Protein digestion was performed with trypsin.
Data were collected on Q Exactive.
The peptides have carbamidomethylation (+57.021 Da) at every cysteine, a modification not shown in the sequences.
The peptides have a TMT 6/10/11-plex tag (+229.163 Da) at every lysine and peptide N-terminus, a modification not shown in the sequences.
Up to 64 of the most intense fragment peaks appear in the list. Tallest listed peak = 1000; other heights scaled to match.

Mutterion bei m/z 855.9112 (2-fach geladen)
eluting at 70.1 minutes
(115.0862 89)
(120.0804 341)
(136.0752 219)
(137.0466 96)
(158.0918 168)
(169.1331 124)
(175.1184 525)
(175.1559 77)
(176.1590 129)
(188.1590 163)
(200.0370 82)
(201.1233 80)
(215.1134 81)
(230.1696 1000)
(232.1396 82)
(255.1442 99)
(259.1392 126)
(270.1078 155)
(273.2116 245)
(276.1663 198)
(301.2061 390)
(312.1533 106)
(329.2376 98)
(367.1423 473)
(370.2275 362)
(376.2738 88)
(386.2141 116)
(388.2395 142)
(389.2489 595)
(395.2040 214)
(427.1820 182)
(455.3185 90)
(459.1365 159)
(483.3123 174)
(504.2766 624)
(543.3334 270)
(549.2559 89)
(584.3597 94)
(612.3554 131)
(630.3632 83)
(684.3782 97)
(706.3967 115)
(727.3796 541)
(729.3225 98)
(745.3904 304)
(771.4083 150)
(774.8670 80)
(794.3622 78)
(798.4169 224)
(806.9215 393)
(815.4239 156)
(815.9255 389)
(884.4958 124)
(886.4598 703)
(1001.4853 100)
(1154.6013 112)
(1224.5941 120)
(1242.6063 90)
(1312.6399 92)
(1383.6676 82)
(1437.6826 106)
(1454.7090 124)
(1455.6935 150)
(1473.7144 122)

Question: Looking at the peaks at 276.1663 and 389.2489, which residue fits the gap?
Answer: For a gap of 113.0826, the match is leucine or isoleucine (L/I), with residue mass 113.0841.

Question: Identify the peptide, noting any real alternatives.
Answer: AS[+79.9663]LEDAPVDDLTR
ID confidence: 0.99

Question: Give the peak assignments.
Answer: 158.09 is y1-17, 175.12 is y1, 230.17 is tag ion, 259.14 is y2-17, 273.21 is a1, 276.17 is y2, 301.21 is b1, 312.15 is int PVD, 370.23 is b2-98, 389.25 is y3, 427.18 is int PVDD, 483.31 is b3-98, 504.28 is y4, 612.36 is b4-98, 727.38 is b5-98, 798.42 is b6-98, 806.92 is precursor-98^2, 815.42 is y7, 886.46 is y8, 1001.49 is y9, 1224.59 is b10-98, 1312.64 is y12-98

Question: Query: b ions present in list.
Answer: b1.

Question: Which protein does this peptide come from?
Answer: Zinc finger CCCH-type antiviral protein 1 (ZC3HAV1, Q7Z2W4), residues 283 to 295.